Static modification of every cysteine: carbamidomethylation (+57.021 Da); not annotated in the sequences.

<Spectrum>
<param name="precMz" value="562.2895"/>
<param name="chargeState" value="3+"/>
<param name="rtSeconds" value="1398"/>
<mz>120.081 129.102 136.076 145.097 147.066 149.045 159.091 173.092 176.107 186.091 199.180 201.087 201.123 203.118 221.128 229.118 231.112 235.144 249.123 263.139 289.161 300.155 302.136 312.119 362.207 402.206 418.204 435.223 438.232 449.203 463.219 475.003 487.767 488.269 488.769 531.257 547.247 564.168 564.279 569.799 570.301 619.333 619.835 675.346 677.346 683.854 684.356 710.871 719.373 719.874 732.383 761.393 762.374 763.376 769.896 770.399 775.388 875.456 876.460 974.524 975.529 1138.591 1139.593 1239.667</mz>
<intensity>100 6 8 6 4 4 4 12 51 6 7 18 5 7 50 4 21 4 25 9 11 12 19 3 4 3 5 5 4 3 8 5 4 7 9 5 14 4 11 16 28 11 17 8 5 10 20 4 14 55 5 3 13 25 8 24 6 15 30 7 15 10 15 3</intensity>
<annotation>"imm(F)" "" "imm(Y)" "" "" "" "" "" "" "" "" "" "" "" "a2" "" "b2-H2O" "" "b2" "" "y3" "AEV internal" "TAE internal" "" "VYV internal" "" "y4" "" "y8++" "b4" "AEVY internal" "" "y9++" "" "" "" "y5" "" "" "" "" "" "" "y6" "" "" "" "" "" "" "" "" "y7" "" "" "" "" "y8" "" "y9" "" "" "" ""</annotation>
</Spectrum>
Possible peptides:
  FTAEVYVLSKEEGGR - 99%
PTMs: none
Molecular formula: C75H117N19O25
Theoretical neutral mass: 1683.8468 Da
Precursor mass error: -0.1 ppm
Measured neutral mass: 1683.847 Da

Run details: Experimental condition: material: biological traces on historical clothing; extract: SDS-PAGE single band, trypsin digest. Protein cleavage by trypsin. Acquisition was done on Orbitrap Astral.